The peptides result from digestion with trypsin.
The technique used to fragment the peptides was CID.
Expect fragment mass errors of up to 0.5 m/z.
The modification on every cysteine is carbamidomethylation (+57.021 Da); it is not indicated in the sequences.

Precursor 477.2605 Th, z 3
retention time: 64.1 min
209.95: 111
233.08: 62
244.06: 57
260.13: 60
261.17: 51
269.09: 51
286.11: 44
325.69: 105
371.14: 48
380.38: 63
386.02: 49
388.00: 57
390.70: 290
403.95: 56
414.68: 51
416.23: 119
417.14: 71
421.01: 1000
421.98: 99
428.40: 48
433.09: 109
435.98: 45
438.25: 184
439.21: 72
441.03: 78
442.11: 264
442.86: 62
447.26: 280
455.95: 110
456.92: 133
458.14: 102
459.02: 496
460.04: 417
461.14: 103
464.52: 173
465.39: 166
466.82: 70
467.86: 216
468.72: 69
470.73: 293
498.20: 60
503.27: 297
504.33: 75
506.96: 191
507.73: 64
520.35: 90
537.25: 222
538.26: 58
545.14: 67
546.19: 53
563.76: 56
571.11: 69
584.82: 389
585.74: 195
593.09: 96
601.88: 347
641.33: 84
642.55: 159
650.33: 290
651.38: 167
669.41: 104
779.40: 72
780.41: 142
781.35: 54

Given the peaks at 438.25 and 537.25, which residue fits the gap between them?
The gap comes to 99.00. The residue that fits is valine (V), residue mass 99.07.

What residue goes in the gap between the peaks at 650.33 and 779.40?
gap=129.07; residue=glutamate (E); residue mass=129.04

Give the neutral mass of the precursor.
1428.760 Da. Working: subtract the proton mass 1.00728 from the m/z, then multiply by 3.

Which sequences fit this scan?
LNPLVNEFDQIK
Conf.: 99%
Also possible: none

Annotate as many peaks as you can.
260.13 → y2
438.25 → b4
439.21 → b4 isotope
447.26 → y7++
464.52 → b8++
503.27 → y4
504.33 → y4 isotope
537.25 → b5
538.26 → b5 isotope
601.88 → y10++
642.55 → b11++
650.33 → y5
779.40 → y6
780.41 → b7
781.35 → b7 isotope

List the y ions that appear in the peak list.
y2, y4, y5, y6, y7 and y10.

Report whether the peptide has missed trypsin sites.
Zero.

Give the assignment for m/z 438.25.
m/z 438.25 corresponds to b4, i.e. the first 4 residues (LNPL), charge 1+.

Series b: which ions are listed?
b4, b5, b7, b8 and b11.